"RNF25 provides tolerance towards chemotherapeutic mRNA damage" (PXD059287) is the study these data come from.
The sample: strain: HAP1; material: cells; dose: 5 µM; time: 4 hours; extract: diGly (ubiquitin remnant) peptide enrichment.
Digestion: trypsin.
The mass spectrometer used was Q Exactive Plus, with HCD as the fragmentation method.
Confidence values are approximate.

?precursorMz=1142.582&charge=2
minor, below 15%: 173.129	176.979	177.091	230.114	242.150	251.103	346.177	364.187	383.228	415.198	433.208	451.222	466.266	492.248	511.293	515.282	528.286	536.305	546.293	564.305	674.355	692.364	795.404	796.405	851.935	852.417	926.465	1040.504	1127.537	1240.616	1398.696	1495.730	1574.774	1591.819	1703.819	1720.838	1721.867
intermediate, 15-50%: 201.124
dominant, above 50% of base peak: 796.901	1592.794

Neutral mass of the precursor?
Neutral mass = 2 × (m/z − 1.00728) = 2283.149 Da.

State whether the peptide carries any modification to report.
Yes. Modification entry: a heavy SILAC label on R22.

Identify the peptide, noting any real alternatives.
{"TVYSLQPPSALSGGQPADTQTR[+10.0083]": 0.99}

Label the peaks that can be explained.
173.129 a2 | 201.124 b2 | 230.114 internal TQ | 242.150 internal LQ | 251.103 internal YS | 346.177 b3-H2O | 364.187 b3 | 433.208 b4-H2O | 451.222 b4 | 466.266 internal PPSAL | 492.248 internal YSLQ | 515.282 y4 | 546.293 b5-H2O | 564.305 b5 | 674.355 b6-H2O | 692.364 b6 | 796.901 y16++ | 851.935 y17-H2O++ | 852.417 y17-NH3++ | 926.465 y8 | 1040.504 y10 | 1127.537 y11 | 1240.616 y12 | 1398.696 y14 | 1495.730 y15 | 1574.774 y16-H2O | 1592.794 y16 | 1703.819 y17-NH3 | 1720.838 y17

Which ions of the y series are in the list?
y4, y8, y10, y11, y12, y14, y15, y16 and y17.

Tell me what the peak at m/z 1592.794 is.
Identity of m/z 1592.794: y16 - the last 16 residues (PPSALSGGQPADTQTR), charge 1+.

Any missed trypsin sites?
Zero missed sites.